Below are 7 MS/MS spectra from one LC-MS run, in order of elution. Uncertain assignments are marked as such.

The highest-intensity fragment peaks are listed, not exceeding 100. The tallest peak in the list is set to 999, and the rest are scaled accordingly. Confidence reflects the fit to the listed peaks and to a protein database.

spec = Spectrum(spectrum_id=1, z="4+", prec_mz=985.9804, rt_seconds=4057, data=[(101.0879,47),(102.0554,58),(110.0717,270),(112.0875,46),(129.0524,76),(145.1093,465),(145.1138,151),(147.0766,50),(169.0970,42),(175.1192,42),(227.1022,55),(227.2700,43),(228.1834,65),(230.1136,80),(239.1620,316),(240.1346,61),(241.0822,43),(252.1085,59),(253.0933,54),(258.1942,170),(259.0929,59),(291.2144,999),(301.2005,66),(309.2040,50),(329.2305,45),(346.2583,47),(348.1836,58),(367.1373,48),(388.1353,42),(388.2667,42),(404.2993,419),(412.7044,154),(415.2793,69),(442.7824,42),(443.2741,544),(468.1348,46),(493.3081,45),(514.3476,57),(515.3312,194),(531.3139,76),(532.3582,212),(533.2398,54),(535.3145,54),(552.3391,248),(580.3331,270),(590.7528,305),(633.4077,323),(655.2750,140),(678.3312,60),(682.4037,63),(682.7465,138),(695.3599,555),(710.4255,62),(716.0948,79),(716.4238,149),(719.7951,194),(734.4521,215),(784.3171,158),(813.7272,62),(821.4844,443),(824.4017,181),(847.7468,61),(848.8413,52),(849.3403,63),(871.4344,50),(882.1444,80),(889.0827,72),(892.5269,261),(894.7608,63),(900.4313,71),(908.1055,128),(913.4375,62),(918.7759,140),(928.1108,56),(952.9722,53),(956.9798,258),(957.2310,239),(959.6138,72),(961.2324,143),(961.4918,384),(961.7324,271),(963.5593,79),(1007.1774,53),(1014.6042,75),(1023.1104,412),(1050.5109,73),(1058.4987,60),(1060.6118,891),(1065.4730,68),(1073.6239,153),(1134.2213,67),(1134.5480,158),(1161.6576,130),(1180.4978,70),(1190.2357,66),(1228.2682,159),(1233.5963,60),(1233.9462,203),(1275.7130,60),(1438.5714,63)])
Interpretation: [+144.1021]-LANHDEGS[+79.9663]DDEEEETPK[+144.1021]K[+144.1021]QNTPAASTTQLK[+144.1021] with an M+1 precursor (0.99)
Modifications: an iTRAQ 4-plex tag on the N-terminus, phosphorylation on S8, an iTRAQ 4-plex tag on K17, an iTRAQ 4-plex tag on K18 and an iTRAQ 4-plex tag on K30
Theoretical neutral mass: 3938.8870 Da
Source protein: Coiled-coil and C2 domain-containing protein 1A (Cc2d1a, Q8K1A6)
Stretches of unproven order: G7-E14, P16-Q19
Annotation:
mz,ion
102.06,immonium E
110.07,immonium H
145.11,intact tag
169.10,int PA
230.11,int TQ
240.13,int PAA
241.08,int EE-H2O
252.11,int NH
253.09,int HD
258.19,b1
259.09,int EE
291.21,y1
329.23,b2
348.18,b5²⁺
367.14,int NHD
388.14,int EEE
404.30,y2
412.70,b6²⁺
415.28,a3
443.27,b3
514.35,y3-H2O
515.33,y3-NH3
532.36,y3
533.24,b9-H3PO4²⁺
552.34,a4
580.33,b4
590.75,b10-H3PO4²⁺
633.41,y4
655.28,b11-H3PO4²⁺
678.33,b5-NH3
682.40,y15³⁺
695.36,b5
716.09,y16³⁺
716.42,y16³⁺+i
719.80,b12-H3PO4²⁺
734.45,y5
784.32,b13-H3PO4²⁺
821.48,y6
824.40,b6
848.84,b14-H3PO4²⁺
849.34,b14-H3PO4²⁺+i
892.53,y7
961.23,p-H3PO4⁴⁺
961.49,p-H3PO4⁴⁺+i
963.56,y8
1014.60,y15-NH3²⁺
1023.11,y15²⁺
1060.61,y9
1065.47,b9-H3PO4
1073.62,y16²⁺
1161.66,y10
1180.50,b10-H3PO4
1275.71,y11
1438.57,b12-H3PO4

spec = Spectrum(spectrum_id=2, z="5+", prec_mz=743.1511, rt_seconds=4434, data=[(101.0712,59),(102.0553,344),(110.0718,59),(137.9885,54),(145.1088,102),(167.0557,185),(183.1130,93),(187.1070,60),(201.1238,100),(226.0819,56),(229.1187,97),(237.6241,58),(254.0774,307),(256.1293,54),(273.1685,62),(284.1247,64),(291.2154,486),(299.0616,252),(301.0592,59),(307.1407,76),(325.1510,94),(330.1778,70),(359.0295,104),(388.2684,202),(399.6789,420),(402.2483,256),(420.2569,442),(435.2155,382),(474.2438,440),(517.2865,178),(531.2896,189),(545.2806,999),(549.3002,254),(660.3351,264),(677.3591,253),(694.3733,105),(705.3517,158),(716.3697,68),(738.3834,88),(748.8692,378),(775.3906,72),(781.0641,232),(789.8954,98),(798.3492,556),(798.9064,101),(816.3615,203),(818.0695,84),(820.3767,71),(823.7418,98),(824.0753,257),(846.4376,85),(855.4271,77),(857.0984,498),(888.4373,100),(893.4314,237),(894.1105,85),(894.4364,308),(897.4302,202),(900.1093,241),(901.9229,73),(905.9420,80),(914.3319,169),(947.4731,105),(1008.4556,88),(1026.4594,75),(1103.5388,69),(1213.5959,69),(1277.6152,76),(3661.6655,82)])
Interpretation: [+144.1021]-QSNAS[+79.9663]SDVEVEEK[+144.1021]ETNVSK[+144.1021]EDTDQEEK[+144.1021] with an M+1 precursor (0.70); or [+144.1021]-QSNASS[+79.9663]DVEVEEK[+144.1021]ETNVSK[+144.1021]EDTDQEEK[+144.1021] with an M+1 precursor (0.25)
Too few site-determining ions to place the modification firmly.
Source protein: PC4 and SFRS1-interacting protein (Psip1, Q99JF8)
Annotation (top candidate):
mz,ion
101.07,immonium Q
102.06,immonium E
145.11,intact tag
187.11,int VS
201.12,int VE-CO
229.12,int VE
273.17,b1
291.22,y1
330.18,y4-H2O²⁺
402.25,y2-H2O
420.26,y2
474.24,b3
517.29,a4
531.29,y3-H2O
545.28,b4
549.30,y3
660.34,y4-NH3
677.36,y4
705.35,y9²⁺
748.87,y10²⁺
781.06,y16³⁺
789.90,y11-NH3²⁺
816.36,b7-H3PO4
824.08,y17³⁺
855.43,y12²⁺
857.10,y18³⁺
893.43,y6
894.44,y6+i
897.43,y13-NH3²⁺
900.11,y19³⁺
901.92,b14-H3PO4²⁺
905.94,y13²⁺
914.33,b7
1008.46,y7

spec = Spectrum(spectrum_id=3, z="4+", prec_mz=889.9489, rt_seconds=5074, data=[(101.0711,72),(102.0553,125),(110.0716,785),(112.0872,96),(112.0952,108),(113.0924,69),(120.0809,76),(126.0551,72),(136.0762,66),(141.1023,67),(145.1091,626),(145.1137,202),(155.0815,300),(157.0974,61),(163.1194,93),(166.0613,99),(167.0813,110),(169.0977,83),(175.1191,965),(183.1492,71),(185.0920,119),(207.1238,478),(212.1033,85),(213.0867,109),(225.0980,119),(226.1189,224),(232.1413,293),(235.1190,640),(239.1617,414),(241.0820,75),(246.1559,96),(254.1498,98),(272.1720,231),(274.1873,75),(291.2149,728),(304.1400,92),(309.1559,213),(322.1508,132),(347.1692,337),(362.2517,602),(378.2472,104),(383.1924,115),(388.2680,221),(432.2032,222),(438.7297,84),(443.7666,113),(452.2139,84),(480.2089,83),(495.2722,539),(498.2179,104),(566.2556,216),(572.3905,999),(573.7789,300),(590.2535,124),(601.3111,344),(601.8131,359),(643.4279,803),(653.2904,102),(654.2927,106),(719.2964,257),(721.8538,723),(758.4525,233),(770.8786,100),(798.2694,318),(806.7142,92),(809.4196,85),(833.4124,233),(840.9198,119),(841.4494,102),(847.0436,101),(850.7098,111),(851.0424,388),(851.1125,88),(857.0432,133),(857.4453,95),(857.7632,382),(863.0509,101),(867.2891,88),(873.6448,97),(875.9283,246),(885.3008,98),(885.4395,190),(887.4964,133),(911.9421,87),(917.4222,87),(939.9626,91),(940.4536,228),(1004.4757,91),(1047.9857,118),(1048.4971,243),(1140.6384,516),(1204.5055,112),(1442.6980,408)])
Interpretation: [+144.1021]-SDNEETLGRPAQPPNAGESPHSPGVEDAPIAK[+144.1021] with an M+1 precursor (0.98)
Modifications: an iTRAQ 4-plex tag on the N-terminus and an iTRAQ 4-plex tag on K32
Theoretical neutral mass: 3554.7481 Da
Source protein: LIM domain and actin-binding protein 1 (Lima1, Q9ERG0)
Stretches of unproven order: N3-E4, T6-R9, P10-Q12, P13-N15, A16-G17, P20-S22, P23-V25, P29-I30
Annotation:
mz,ion
101.07,immonium Q
102.06,immonium E
110.07,immonium H
112.09,immonium R-NH3
145.11,intact tag
232.14,b1
254.15,int PGV
274.19,y1-NH3
291.21,y1
304.14,int SPH-H2O
309.16,int PPN
322.15,int SPH
347.17,b2
362.25,y2
383.19,int PGVE
498.22,int PGVED
566.26,int PPNAGE
572.39,y4
573.78,b9²⁺
590.25,b4
643.43,y5
719.30,b5
721.85,b12²⁺
758.45,y6
875.93,b15²⁺
885.44,p-NH3⁴⁺
887.50,y7
939.96,b17²⁺
1004.48,b18²⁺
1047.99,b19²⁺
1140.64,y10
1442.70,b12

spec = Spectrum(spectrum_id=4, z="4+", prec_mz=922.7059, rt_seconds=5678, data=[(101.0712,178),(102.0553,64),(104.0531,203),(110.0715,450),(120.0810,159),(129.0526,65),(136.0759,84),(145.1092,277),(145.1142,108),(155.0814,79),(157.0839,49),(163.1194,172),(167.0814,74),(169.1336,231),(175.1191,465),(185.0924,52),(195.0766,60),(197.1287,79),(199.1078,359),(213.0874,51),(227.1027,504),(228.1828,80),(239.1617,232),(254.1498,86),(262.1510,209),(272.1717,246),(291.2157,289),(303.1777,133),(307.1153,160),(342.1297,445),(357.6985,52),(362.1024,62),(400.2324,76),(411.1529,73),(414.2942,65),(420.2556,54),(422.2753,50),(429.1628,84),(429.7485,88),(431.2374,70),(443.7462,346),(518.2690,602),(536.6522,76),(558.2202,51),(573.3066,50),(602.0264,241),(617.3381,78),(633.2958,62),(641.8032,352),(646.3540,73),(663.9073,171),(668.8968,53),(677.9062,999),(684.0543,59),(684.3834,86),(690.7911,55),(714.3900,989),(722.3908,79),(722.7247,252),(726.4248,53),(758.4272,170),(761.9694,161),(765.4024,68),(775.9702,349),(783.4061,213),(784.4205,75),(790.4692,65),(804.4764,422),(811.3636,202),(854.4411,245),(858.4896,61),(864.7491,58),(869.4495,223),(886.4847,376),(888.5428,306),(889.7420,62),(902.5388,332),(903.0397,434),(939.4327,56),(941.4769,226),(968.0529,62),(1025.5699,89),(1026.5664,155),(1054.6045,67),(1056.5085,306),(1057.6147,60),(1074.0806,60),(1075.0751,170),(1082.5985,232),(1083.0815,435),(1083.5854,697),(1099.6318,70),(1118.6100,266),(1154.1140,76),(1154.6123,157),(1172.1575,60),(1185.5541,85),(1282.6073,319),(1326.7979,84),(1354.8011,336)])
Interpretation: [+144.1021]-LRQSEQPVK[+144.1021]PVGPVMDDAAPEDSAS[+79.9663]PVSQQR with an M+1 precursor (0.98)
Modifications: an iTRAQ 4-plex tag on the N-terminus, an iTRAQ 4-plex tag on K9 and phosphorylation on S25
Theoretical neutral mass: 3685.8015 Da
Stretches of unproven order: L1-R2, Q3-E5, P7-V8, P13-V14, P20-S25
Annotation:
mz,ion
101.07,immonium Q
102.06,immonium E
104.05,immonium M
145.11,intact tag
155.08,int GP
169.13,int PV-CO
175.12,y1
197.13,int PV
199.11,int PE-CO
227.10,int PE
254.15,int PVG
303.18,y2
342.13,int PED
357.70,y6²⁺
362.10,int MDD
414.29,b2
429.16,int PEDS
431.24,y3
443.75,b6²⁺
518.27,y4
536.65,b12³⁺
558.22,int PVMDD
602.03,b14³⁺
617.34,y5
641.80,y12-H3PO4²⁺
668.90,b9-H2O²⁺
677.91,b9²⁺
684.05,b16³⁺
684.38,b16³⁺+i
690.79,y12²⁺
714.39,y6
722.39,b17³⁺
722.72,b17³⁺+i
726.42,b10²⁺
758.43,b5
775.97,b11²⁺
783.41,y7-H3PO4
804.48,b12²⁺
854.44,y8-H3PO4
858.49,a6
869.45,b6-NH3
886.48,b6
902.54,b14²⁺
903.04,b14²⁺+i
941.48,y9-H3PO4
968.05,b15²⁺
1025.57,b16²⁺
1054.60,a8
1056.51,y10-H3PO4
1074.08,b17-H2O²⁺
1082.60,b8
1083.08,b17²⁺
1083.59,b17²⁺+i
1118.61,b18²⁺
1154.11,b19²⁺
1154.61,b19²⁺+i
1185.55,y11-H3PO4
1282.61,y12-H3PO4
1354.80,b9

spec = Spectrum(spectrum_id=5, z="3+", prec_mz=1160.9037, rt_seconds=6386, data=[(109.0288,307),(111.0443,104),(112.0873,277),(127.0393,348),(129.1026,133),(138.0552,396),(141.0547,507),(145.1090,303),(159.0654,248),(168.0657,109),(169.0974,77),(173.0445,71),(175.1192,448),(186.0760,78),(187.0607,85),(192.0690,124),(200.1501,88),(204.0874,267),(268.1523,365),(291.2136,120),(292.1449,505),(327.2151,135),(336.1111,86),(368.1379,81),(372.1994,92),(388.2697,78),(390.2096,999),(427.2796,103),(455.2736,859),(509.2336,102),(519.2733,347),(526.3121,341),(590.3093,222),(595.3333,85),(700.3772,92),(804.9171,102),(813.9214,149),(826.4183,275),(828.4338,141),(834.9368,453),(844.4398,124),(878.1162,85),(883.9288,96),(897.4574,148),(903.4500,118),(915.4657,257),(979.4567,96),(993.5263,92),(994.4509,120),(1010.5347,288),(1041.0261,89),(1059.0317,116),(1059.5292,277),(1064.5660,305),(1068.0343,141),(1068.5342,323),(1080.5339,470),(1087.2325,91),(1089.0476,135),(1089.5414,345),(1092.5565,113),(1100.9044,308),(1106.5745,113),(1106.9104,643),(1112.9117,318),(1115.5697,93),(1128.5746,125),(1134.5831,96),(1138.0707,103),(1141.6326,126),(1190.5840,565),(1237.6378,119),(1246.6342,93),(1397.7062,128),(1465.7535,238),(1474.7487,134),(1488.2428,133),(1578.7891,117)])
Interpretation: [+144.1021]-M[+15.9949]VQASSQSLLPPAQDRPRS[+79.9663]PVPSAFSDQSR with an M+1 precursor (0.85)
Modifications: an iTRAQ 4-plex tag on the N-terminus, oxidation on M1 and phosphorylation on S19
Theoretical neutral mass: 3478.6786 Da
Source protein: Serine/arginine repetitive matrix protein 2 (Srrm2, Q8BTI8)
Stretches of unproven order: V2-Q3, S5-S8, L10-D15, R16-S19, P20-V21, P22-S26, Q28-S29
Annotation:
mz,ion
112.09,immonium R-NH3
145.11,intact tag
175.12,y1
292.14,b1
327.22,b2-CH4SO
372.20,y3-H2O
390.21,y3
455.27,b3-CH4SO
509.23,int PPAQD
519.27,b3
526.31,b4-CH4SO
590.31,b4
700.38,b6-CH4SO
828.43,b7-CH4SO
834.94,y15-H3PO4²⁺
883.93,y15²⁺
915.47,b8-CH4SO
979.46,b8
994.45,y9
1089.05,y20-H3PO4²⁺
1089.54,y20-H3PO4²⁺+i
1092.56,b9
1141.63,b10-CH4SO
1190.58,y11
1488.24,b26²⁺

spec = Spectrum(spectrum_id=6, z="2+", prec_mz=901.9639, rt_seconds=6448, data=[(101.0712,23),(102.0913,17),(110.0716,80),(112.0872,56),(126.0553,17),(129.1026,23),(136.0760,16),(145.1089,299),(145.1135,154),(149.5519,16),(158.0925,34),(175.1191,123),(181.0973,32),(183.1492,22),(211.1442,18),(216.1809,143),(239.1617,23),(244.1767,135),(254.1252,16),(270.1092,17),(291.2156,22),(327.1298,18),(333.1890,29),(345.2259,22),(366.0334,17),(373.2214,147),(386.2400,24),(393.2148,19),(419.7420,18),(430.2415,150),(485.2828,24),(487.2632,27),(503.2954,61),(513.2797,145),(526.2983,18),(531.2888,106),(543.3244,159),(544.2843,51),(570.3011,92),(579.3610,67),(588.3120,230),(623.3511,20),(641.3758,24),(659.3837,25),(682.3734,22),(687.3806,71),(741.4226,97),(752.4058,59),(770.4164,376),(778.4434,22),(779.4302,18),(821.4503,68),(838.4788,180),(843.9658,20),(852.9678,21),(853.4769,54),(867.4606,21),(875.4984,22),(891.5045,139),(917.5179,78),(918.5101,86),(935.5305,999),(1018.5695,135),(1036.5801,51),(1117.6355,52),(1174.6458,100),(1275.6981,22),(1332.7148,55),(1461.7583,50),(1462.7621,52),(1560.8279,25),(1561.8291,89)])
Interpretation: [+144.1021]-VQ[+0.9840]GT[+79.9663]GVTPPPTPLGTR (0.90)
Modifications: an iTRAQ 4-plex tag on the N-terminus, deamidation on Q2 and phosphorylation on T4
Theoretical neutral mass: 1801.9097 Da
Error: +2.0 ppm
Source protein: Pyridoxal-dependent decarboxylase domain-containing protein 1 (Pdxdc1, Q99K01)
Stretches of unproven order: T4-V6, P10-T11, P12-L13, G14-T15
Annotation:
mz,ion
112.09,immonium R-NH3
145.11,intact tag
158.09,y1-NH3
175.12,y1
183.15,int PL-CO
211.14,int PL
216.18,a1
244.18,b1
333.19,y3
345.23,a2
373.22,b2
393.21,int TPPP
419.74,y8²⁺
430.24,b3
513.28,b4-H3PO4
526.30,y5-NH3
543.32,y5
570.30,b5-H3PO4
741.42,y7
770.42,b7-H3PO4
821.45,y8-NH3
838.48,y8
852.97,p-H3PO4²⁺
867.46,b8-H3PO4
917.52,y9-H2O
918.51,y9-NH3
935.53,y9
1018.57,y10-H2O
1036.58,y10
1117.64,y11-H2O
1275.70,y13-H3PO4
1332.71,y14-H3PO4
1461.76,y15-H3PO4
1462.76,y15-H3PO4+i

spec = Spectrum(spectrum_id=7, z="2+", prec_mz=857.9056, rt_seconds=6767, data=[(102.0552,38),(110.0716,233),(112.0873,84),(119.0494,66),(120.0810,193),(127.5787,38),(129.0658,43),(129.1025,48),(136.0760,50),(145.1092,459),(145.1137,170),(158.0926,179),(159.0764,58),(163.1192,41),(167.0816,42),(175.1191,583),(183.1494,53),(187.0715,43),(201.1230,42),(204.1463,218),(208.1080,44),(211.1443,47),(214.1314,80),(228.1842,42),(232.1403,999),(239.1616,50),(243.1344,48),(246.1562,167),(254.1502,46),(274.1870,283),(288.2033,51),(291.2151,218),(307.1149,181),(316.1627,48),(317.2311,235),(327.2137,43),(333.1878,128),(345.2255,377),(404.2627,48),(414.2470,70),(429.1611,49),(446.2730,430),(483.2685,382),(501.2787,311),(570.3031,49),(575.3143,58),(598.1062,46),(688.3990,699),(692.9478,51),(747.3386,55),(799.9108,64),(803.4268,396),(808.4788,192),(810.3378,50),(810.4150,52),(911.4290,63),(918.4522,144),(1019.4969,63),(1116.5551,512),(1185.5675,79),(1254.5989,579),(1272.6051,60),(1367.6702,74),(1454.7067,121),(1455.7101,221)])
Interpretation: [+144.1021]-SLS[+79.9663]SPTDN[+0.9840]LELSAR (0.90)
Modifications: an iTRAQ 4-plex tag on the N-terminus, phosphorylation on S3 and deamidation on N8
Theoretical neutral mass: 1713.7944 Da
Error: +1.3 ppm
Source protein: ARF GTPase-activating protein GIT1 (Git1, Q68FF6)
Stretches of unproven order: S3-S4
Annotation:
mz,ion
102.06,immonium E
112.09,immonium R-NH3
145.11,intact tag
158.09,y1-NH3
159.08,int SA
175.12,y1
201.12,int LS
204.15,a1
232.14,b1
243.13,int LE
246.16,y2
316.16,y3-NH3
317.23,a2
327.21,b2-H2O
333.19,y3
345.23,b2
414.25,b3-H3PO4
429.16,int PTDN[+0.9840]
446.27,y4
501.28,b4-H3PO4
575.31,y5
688.40,y6
803.43,y7
918.45,y8
1019.50,y9
1116.56,y10
1185.57,y11-H2O
1272.61,y12-H3PO4

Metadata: In terms of species, the sample is from Mus musculus. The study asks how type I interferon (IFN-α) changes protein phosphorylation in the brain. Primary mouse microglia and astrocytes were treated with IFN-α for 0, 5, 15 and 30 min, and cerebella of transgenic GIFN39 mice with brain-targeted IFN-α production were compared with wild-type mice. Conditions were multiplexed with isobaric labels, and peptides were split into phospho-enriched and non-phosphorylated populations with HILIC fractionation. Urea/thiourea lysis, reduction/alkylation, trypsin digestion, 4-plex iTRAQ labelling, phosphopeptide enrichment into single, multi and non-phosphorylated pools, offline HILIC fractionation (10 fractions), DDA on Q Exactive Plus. Experimental condition: material: primary astrocytes; extract: singly phosphorylated peptides; fraction: 2. Digested with trypsin.